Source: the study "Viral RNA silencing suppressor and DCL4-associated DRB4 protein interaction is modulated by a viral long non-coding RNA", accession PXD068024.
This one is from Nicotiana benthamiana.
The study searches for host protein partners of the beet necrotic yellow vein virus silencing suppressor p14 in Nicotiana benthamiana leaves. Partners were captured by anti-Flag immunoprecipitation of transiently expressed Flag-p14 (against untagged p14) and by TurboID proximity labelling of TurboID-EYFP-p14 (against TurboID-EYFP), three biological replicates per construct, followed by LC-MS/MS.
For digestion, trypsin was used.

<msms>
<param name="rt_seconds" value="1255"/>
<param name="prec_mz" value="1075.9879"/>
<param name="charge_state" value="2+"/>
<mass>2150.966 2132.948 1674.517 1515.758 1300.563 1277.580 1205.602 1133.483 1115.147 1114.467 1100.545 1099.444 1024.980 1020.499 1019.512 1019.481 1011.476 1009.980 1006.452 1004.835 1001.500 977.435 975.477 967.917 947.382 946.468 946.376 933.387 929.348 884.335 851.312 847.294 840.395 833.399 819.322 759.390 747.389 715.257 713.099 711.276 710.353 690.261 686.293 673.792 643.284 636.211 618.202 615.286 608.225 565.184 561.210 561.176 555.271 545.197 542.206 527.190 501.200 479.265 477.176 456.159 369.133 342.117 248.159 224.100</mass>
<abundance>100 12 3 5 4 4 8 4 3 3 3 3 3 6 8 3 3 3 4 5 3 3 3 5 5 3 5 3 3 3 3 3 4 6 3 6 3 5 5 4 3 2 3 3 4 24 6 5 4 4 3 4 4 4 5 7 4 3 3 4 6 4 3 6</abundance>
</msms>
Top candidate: MSGEC(cam)APNVSVSVSTSHTTIS
Estimated confidence: probable, 90%
Modified residues: carbamidomethylation on C5
Elemental formula: C86H143N25O35S2
Monoisotopic mass: 2149.9620 Da
Precursor mass error: -0.3 ppm
Intensity explained: 51%
Bond coverage: 6 of 20
Neutral mass: 2149.961 Da
Peptide ends: one end was not made by the enzyme
Identified fragments: 2150.97 is prec; 636.21 is b(6); 1205.60 is y(12); 1019.51 is y(10); 618.20 is b(6)-18; 833.40 is y(8); 947.38 is b(9) iso1; 715.26 is b(7)-18; 1515.76 is y(15); 946.38 is b(9); 1300.56 is b(13)-18; 565.18 is b(5); 847.29 is b(8); 1114.47 is b(11)-18; 929.35 is b(9)-17; 1001.50 is y(10)-18; 1100.55 is y(11)-18